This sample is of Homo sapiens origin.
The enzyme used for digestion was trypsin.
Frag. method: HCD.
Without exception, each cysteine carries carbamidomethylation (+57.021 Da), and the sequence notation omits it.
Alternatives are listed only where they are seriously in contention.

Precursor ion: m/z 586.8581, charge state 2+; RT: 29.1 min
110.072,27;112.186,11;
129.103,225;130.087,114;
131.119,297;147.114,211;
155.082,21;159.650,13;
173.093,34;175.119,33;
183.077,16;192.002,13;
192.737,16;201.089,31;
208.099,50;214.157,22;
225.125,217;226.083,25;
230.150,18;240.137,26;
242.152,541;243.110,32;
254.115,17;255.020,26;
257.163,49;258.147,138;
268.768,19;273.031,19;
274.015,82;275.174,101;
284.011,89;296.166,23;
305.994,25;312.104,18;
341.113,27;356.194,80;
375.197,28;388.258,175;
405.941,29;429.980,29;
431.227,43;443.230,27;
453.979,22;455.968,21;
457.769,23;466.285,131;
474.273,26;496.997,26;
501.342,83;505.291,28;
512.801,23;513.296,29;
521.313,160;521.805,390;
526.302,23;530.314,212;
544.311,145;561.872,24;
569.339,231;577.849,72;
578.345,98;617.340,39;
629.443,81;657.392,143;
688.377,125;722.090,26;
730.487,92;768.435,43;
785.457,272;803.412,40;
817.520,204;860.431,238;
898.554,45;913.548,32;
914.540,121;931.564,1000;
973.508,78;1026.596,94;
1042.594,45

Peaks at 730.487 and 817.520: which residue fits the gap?
That is a gap of 87.033, so it matches serine (S) (residue mass 87.032).

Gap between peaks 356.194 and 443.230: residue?
For a gap of 87.036, the match is serine (S), with residue mass 87.032.

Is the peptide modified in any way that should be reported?
No, there is none to report.

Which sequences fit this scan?
  LQNSTKILQK (prob. 99%)

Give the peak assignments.
ion	m/z
y1 +K	147.114
y2 +Q	275.174
y3 +L	388.258
y4 +I	501.342
y5 +K	629.443
y6 +T	730.487
y7 +S	817.520
y8 +N	931.564
y8++	466.285
y9++ +Q	530.314
b2 +LQ	242.152
b3 +N	356.194
b4 +S	443.230
b7 +TKI	785.457
b9 +LQ	1026.596
y1-H2O	129.103
y1-NH3	130.087
y2-H2O	257.163
y2-NH3	258.147
y8-H2O	913.548
y8-NH3	914.540
y8-NH3++	457.769
y9-NH3	1042.594
y9-H2O++	521.313
y9-NH3++	521.805
b2-NH3	225.125
b7-NH3	768.435
b9-NH3++	505.291
a2	214.157
precursor-H2O++	577.849
precursor-NH3++	578.345
TK internal	230.150
QN internal	243.110
NSTK internal	431.227

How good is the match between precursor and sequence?
The mass error is +7.8 ppm, as the calculated m/z is 586.8535.

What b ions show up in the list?
b2, b3, b4, b7 and b9.

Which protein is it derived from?
Alanyl-tRNA editing protein Aarsd1 (AARSD1, Q9BTE6), residues 278 to 287.

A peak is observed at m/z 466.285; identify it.
m/z 466.285, ion y8++, the last 8 residues (NSTKILQK), charge 2+.